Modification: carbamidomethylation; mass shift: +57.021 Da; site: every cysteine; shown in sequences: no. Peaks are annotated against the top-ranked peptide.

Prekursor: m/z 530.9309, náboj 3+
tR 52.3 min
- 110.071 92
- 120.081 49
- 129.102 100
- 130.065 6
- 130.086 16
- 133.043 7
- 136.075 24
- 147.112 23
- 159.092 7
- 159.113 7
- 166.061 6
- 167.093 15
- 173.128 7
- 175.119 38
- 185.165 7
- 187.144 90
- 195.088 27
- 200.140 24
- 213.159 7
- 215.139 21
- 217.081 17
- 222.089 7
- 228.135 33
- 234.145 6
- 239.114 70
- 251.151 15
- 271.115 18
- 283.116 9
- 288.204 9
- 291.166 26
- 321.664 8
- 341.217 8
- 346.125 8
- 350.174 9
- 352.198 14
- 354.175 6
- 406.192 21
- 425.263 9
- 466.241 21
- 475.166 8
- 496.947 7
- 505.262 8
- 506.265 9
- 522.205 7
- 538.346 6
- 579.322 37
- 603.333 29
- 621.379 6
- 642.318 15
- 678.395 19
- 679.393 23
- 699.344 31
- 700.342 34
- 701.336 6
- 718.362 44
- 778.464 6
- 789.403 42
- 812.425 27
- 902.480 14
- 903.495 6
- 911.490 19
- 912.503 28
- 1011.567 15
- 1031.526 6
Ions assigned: 175.119 y1 +R, 603.333 y3 +WK[GG], 718.362 y4 +D, 789.403 y5 +A, 902.480 y6 +L, 1031.526 y7 +E, 215.139 b2 +TL, 701.336 y4-17, 187.144 a2, 346.125 internal TDE, 475.166 internal TDEE, 159.092 W immonium
Peptide: TLTDEELADWK[GG]R
P(correct): 99%
Other contenders: nothing close
Chemical formula: C68H107N19O25
Calculated monoisotopic mass: 1589.7685 Da
Precursor error: +1.5 ppm
Share of listed intensity explained: 23%
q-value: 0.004
Protein match: Signal transducer and activator of transcription 3 (Stat3, P42227)
Position in protein: 234-245
Species: Mus musculus
Precursor neutral mass: 1589.771 Da
Residues whose order the peaks leave open: T1-L2, T3-E5, W10-K11

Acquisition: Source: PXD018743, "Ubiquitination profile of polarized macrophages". The sample is from Mus musculus. Protease used: trypsin. Acquisition details: instrument Q Exactive, fragmentation HCD.